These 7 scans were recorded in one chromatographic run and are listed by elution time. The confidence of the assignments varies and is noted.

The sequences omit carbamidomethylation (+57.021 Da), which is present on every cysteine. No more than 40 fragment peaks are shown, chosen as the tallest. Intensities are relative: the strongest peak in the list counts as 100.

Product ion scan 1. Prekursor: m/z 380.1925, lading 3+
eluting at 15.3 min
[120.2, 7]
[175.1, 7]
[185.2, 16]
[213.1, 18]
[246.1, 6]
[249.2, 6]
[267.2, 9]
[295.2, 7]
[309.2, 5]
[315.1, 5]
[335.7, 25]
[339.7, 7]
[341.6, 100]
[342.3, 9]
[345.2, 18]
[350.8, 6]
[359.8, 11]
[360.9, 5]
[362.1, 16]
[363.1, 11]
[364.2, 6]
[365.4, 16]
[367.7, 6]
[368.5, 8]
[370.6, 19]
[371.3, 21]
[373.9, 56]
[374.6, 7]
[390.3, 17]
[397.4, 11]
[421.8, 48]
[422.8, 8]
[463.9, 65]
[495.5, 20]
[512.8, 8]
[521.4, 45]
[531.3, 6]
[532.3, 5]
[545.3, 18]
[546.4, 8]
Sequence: unidentified
Measured neutral mass: 1137.556 Da

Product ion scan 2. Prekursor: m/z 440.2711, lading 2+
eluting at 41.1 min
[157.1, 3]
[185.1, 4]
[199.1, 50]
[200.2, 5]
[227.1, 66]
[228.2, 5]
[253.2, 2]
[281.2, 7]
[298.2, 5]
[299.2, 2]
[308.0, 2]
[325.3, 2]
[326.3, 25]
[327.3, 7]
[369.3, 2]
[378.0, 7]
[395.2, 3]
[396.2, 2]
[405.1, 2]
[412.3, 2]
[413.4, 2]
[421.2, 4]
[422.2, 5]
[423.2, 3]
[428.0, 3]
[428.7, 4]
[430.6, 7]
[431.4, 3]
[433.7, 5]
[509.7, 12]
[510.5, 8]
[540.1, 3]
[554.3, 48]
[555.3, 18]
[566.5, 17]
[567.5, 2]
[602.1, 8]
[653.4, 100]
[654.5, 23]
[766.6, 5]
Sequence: LLVPFYK
Confidence: 80%
Runners-up: none found
Measured neutral mass: 878.528 Da
Annotation: 199.1 = a2 | 227.1 = b2 | 298.2 = a3 | 326.3 = b3 | 554.3 = y4 | 555.3 = y4 isotope | 653.4 = y5 | 654.5 = y5 isotope | 766.6 = y6

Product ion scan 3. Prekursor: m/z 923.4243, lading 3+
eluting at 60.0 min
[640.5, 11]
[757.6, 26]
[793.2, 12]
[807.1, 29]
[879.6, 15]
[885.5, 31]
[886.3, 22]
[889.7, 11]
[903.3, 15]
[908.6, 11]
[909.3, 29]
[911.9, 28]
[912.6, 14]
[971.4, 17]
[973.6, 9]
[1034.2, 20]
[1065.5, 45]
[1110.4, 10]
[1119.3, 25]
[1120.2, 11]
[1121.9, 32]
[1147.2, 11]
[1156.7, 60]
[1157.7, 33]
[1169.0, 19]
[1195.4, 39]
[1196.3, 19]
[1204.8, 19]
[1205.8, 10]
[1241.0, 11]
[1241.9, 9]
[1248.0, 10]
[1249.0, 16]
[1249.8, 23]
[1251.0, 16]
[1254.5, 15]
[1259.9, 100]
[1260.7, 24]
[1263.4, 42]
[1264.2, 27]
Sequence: unassigned
Measured neutral mass: 2767.251 Da

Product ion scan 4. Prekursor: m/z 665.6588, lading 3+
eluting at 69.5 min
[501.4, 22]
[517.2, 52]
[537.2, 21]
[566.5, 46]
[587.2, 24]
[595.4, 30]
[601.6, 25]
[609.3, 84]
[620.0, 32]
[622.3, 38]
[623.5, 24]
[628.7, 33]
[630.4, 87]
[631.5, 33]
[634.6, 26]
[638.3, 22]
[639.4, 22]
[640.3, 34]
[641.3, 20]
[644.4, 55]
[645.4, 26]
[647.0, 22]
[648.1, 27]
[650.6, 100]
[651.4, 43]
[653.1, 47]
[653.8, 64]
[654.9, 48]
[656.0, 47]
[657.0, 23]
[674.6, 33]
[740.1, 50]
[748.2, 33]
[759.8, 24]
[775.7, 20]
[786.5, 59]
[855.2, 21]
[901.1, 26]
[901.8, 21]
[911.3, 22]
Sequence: unassigned
Measured neutral mass: 1993.955 Da

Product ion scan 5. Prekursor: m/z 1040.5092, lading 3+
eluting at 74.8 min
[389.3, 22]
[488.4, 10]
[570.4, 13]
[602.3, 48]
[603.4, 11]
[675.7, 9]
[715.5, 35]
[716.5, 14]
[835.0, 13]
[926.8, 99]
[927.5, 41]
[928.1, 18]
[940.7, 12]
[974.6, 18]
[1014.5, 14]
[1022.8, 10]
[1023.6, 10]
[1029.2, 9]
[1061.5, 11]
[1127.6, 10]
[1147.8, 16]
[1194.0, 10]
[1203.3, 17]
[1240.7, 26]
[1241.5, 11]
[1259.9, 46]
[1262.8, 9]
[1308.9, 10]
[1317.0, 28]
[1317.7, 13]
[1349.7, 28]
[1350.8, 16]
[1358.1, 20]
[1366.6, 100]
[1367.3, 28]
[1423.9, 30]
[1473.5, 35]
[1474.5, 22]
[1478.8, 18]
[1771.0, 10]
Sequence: unknown
Measured neutral mass: 3118.506 Da

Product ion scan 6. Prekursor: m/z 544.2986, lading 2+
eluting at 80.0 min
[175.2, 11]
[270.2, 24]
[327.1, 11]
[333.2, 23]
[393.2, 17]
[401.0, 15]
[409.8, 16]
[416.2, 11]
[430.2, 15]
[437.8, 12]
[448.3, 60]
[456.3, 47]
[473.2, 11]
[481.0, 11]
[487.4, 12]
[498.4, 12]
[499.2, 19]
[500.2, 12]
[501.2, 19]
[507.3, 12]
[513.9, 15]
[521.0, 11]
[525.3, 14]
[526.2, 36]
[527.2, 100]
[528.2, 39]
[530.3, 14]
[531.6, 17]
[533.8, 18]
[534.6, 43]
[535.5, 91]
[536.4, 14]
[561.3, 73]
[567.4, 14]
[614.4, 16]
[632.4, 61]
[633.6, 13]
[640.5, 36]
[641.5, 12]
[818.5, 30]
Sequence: none found
Measured neutral mass: 1086.583 Da

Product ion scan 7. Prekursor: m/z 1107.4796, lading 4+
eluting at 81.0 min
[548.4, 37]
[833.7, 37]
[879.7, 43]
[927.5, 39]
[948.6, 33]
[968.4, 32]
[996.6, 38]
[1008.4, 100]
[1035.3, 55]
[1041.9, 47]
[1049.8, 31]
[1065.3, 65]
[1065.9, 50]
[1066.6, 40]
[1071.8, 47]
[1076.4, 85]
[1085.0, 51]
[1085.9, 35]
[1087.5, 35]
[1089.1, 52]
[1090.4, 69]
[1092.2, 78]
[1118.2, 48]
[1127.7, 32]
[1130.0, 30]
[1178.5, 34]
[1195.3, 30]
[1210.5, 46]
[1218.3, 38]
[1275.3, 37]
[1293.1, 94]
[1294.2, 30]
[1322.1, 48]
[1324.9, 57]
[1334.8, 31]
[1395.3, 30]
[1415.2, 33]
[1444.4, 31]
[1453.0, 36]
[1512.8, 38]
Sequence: no reliable match
Measured neutral mass: 4425.889 Da

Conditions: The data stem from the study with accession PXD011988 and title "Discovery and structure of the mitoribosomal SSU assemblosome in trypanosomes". Source species: Trypanosoma brucei brucei TREU927. Conditions of this sample: strain: TREU927; material: affinity-purified mitoribosomal small subunit assembly intermediate. The digesting enzyme was trypsin. The experiment used LTQ Orbitrap Elite as its mass spectrometer. Expect fragment mass errors of up to 0.5 m/z.